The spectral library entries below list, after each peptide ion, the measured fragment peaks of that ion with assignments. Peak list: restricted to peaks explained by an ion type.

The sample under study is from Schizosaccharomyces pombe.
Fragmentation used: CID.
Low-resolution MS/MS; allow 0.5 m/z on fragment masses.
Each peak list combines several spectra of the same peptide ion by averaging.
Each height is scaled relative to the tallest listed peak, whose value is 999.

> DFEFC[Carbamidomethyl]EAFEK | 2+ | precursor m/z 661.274
1. 235.00 : 322 = a2
2. 263.10 : 214 = b2
3. 392.00 : 156 = b3
4. 423.30 : 364 = y3
5. 494.30 : 171 = y4
6. 539.20 : 86 = b4
7. 623.20 : 248 = y5
8. 652.10 : 338 = parent-18^2+
9. 783.40 : 558 = y6
10. 784.50 : 85 = y6 isotope
11. 828.30 : 117 = b6
12. 881.30 : 61 = b7-18
13. 899.40 : 188 = b7
14. 930.30 : 999 = y7
15. 931.40 : 205 = y7 isotope
16. 1028.30 : 75 = b8-18
17. 1046.20 : 179 = b8
18. 1059.30 : 456 = y8
19. 1060.40 : 107 = y8 isotope
20. 1175.20 : 143 = b9
Match confidence: almost certain, 99%

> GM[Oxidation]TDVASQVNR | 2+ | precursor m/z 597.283
1. 289.20 : 245 = y2
2. 306.10 : 49 = b3
3. 388.40 : 228 = y3
4. 389.40 : 71 = y3 isotope
5. 516.30 : 265 = y4
6. 520.30 : 289 = b5
7. 573.30 : 157 = b6-18
8. 603.40 : 102 = y5
9. 657.40 : 73 = y6-17
10. 660.30 : 110 = b7-18
11. 674.40 : 999 = y6
12. 675.40 : 215 = y6 isotope
13. 678.40 : 101 = b7
14. 773.30 : 227 = y7
15. 888.30 : 210 = b9-17 or y8
16. 905.30 : 127 = b9
17. 989.50 : 260 = y9
18. 1001.50 : 122 = b10-18
Match confidence: almost certain, 99%

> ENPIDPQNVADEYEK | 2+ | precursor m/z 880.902
1. 436.30 : 33 = b4-18
2. 439.40 : 33 = y3
3. 454.20 : 21 = b4
4. 550.40 : 26 = y4-18
5. 568.30 : 48 = y4
6. 569.30 : 53 = b5
7. 596.90 : 36 = y10^2+
8. 654.50 : 29 = y11^2+
9. 683.40 : 54 = y5
10. 684.50 : 14 = y5 isotope
11. 754.40 : 151 = y6
12. 755.40 : 21 = y6 isotope
13. 759.40 : 817 = y13^2+
14. 816.40 : 28 = y14^2+
15. 853.40 : 43 = y7
16. 854.50 : 14 = y7 isotope
17. 967.50 : 62 = y8
18. 968.60 : 14 = y8 isotope
19. 989.40 : 58 = b9-18
20. 1007.40 : 38 = b9
21. 1008.50 : 16 = b9 isotope
22. 1192.50 : 999 = y10
23. 1307.50 : 358 = y11
24. 1308.50 : 123 = y11 isotope
25. 1517.60 : 41 = y13
Match confidence: almost certain, 99%

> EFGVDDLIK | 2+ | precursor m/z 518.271
1. 147.10 : 23 = y1
2. 259.10 : 43 = b2-18
3. 260.20 : 57 = y2
4. 380.30 : 30 = y7^2+
5. 415.10 : 379 = b4-18
6. 416.20 : 13 = b4-18 isotope
7. 488.40 : 80 = y4
8. 489.40 : 15 = y4 isotope
9. 509.20 : 163 = parent-18^2+
10. 530.20 : 26 = b5-18
11. 585.30 : 36 = y5-18
12. 586.20 : 14 = y5-18 isotope
13. 603.30 : 999 = y5
14. 604.30 : 61 = y5 isotope
15. 645.30 : 54 = b6-18
16. 684.40 : 78 = y6-18
17. 685.50 : 36 = y6-18 isotope
18. 702.40 : 30 = y6
19. 703.40 : 18 = y6 isotope
20. 758.30 : 260 = b7-18
21. 759.40 : 193 = y7
22. 760.50 : 23 = y7 isotope
Match confidence: almost certain, 99%

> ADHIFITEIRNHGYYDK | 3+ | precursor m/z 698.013
1. 306.20 : 87 = b3-18
2. 324.20 : 107 = b3
3. 419.20 : 46 = b4-18
4. 437.30 : 53 = b4
5. 583.40 : 396 = y9^2+
6. 636.20 : 657 = y15^3+
7. 645.40 : 44 = y5
8. 649.60 : 113 = b16^3+
9. 755.20 : 208 = y12^2+
10. 828.70 : 999 = y13^2+
11. 885.20 : 484 = y14^2+
12. 927.60 : 46 = b8
13. 953.60 : 67 = y15^2+
14. 973.60 : 148 = b16^2+
Match confidence: almost certain, 99%

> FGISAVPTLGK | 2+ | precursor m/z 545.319
1. 204.20 : 24 = y2
2. 205.10 : 49 = b2
3. 318.20 : 83 = b3
4. 405.30 : 67 = b4
5. 443.40 : 141 = y9^2+
6. 458.30 : 61 = b5-18
7. 476.30 : 165 = b5
8. 477.40 : 16 = b5 isotope
9. 515.30 : 647 = y5
10. 516.30 : 62 = y5 isotope
11. 536.30 : 330 = parent-18^2+
12. 557.30 : 99 = b6-18
13. 575.30 : 236 = b6
14. 576.30 : 25 = b6 isotope
15. 614.40 : 527 = y6
16. 615.40 : 62 = y6 isotope
17. 685.40 : 380 = y7
18. 686.50 : 49 = y7 isotope
19. 754.50 : 32 = y8-18
20. 772.40 : 999 = y8
21. 885.50 : 87 = y9
22. 886.50 : 63 = b9
23. 942.50 : 37 = y10
Match confidence: almost certain, 99%